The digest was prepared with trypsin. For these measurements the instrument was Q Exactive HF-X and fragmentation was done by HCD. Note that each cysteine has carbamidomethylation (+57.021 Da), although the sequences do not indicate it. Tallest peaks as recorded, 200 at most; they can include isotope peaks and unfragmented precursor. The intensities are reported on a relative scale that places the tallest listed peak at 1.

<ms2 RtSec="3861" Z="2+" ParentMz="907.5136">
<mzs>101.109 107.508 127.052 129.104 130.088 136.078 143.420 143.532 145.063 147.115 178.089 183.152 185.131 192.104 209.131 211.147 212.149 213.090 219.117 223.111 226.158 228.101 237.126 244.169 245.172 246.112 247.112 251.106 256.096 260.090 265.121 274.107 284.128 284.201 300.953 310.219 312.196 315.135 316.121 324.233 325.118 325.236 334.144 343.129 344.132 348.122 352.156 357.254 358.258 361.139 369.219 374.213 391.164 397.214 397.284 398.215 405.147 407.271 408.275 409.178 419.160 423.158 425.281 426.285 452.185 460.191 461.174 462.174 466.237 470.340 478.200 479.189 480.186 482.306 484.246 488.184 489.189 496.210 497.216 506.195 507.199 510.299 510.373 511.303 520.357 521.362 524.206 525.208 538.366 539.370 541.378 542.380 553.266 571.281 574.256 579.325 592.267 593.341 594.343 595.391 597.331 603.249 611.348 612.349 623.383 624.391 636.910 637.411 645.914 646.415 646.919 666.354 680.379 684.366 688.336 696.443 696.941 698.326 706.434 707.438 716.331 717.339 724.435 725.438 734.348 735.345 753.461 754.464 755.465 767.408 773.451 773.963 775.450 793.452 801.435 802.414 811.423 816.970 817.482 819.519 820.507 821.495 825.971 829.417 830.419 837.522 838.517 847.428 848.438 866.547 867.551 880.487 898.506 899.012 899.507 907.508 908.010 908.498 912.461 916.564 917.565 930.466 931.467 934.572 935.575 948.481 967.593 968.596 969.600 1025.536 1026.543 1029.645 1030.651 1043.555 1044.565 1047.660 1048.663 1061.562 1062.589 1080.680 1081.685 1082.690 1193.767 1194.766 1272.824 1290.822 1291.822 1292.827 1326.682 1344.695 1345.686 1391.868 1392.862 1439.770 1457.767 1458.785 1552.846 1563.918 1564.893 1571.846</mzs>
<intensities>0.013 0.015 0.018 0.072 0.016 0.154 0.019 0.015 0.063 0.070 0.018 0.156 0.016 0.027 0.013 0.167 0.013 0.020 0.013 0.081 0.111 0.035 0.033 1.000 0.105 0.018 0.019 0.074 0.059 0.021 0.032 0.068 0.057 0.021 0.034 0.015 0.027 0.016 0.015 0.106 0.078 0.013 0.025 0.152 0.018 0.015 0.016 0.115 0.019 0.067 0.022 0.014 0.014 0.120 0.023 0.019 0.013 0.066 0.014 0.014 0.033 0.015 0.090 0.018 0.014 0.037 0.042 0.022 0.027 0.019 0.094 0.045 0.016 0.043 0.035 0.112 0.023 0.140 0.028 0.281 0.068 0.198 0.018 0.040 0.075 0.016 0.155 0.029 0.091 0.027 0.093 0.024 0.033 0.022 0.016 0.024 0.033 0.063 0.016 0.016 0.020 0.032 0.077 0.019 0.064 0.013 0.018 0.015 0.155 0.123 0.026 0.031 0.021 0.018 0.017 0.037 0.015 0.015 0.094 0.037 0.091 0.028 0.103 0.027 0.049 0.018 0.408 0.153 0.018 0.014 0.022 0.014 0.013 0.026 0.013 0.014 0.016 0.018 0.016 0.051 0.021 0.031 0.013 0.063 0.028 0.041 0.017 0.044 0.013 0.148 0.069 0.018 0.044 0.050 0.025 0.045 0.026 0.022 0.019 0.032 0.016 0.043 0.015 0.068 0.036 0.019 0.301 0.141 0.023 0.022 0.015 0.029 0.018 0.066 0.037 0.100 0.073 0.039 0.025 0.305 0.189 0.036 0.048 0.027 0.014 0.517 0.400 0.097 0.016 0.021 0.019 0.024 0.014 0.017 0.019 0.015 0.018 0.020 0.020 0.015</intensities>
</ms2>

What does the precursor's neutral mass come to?
1813.013 Da, calculated as (m/z − 1.00728) × 2.

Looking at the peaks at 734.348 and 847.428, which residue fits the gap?
Observed 113.080, residue mass 113.084, matched to leucine or isoleucine (L/I).

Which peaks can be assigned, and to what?
147.12 (y1+ +K), 244.17 (y2+ +P), 357.25 (y3+ +I), 470.34 (y4+ +L), 541.38 (y5+ +A), 753.46 (y7+ +PD), 866.55 (y8+ +L), 967.59 (y9+ +T), 1080.68 (y10+ +L), 1193.77 (y11+ +I), 1290.82 (y12+ +P), 645.91 (y12++), 1391.87 (y13+ +T), 696.44 (y13++), 1563.92 (y15+ +N[+0.9840]G), 251.11 (b2+ +YS), 423.16 (b4+ +N[+0.9840]G), 524.21 (b5+ +T), 734.35 (b7+ +PI), 847.43 (b8+ +L), 948.48 (b9+ +T), 1061.56 (b10+ +L), 1344.70 (b13+ +PDA), 1457.77 (b14+ +L), 129.10 (y1-H2O+), 130.09 (y1-NH3+), 226.16 (y2-H2O+), 636.91 (y12-H2O++), 773.45 (y15-H2O++), 816.97 (y16-H2O++), 348.12 (b3-H2O+), 405.15 (b4-H2O+), 506.20 (b5-H2O+), 603.25 (b6-H2O+), 716.33 (b7-H2O+), 829.42 (b8-H2O+), 930.47 (b9-H2O+), 1043.56 (b10-H2O+), 1326.68 (b13-H2O+), 1439.77 (b14-H2O+), 1552.85 (b15-H2O+), 223.11 (a2+), 496.21 (a5+), 898.51 (precursor-H2O++), 907.51 (precursor++), 183.15 (int PI-CO), 185.13 (int AL), 211.15 (int PI), 213.09 (int PD), 256.10 (int N[+0.9840]GT-H2O), 260.09 (int SN[+0.9840]G), 274.11 (int N[+0.9840]GT), 284.13 (int PDA), 312.20 (int TPI), 324.23 (int PIL), 361.14 (int SN[+0.9840]GT), 369.22 (int GTPI), 397.21 (int LPDA), 425.28 (int TPIL), 510.30 (int PDALI), 538.37 (int PILTL), 101.11 (imm K), 136.08 (imm Y), 212.15 (int PI iso1), 245.17 (y2+ iso1), 325.24 (int PIL iso1), 358.26 (y3+ iso1), 398.22 (int LPDA iso1), 426.29 (int TPIL iso1), 497.22 (a5+ iso1), 507.20 (b5-H2O+ iso1), 511.30 (int PDALI iso1), 525.21 (b5+ iso1), 539.37 (int PILTL iso1), 542.38 (y5+ iso1), 637.41 (y12-H2O++ iso1), 646.42 (y12++ iso1), 646.92 (y12++ iso2), 696.94 (y13++ iso1), 717.34 (b7-H2O+ iso1), 735.35 (b7+ iso1), 754.46 (y7+ iso1), 755.47 (y7+ iso2), 830.42 (b8-H2O+ iso1), 848.44 (b8+ iso1), 867.55 (y8+ iso1), 899.01 (precursor-H2O++ iso1), 899.51 (precursor-H2O++ iso2), 908.01 (precursor++ iso1), 931.47 (b9-H2O+ iso1), 968.60 (y9+ iso1), 969.60 (y9+ iso2), 1044.57 (b10-H2O+ iso1), 1081.69 (y10+ iso1), 1082.69 (y10+ iso2), 1194.77 (y11+ iso1), 1291.82 (y12+ iso1), 1292.83 (y12+ iso2), 1392.86 (y13+ iso1)

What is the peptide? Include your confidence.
{"YSN[+0.9840]GTPILTLPDALIPK": 0.98}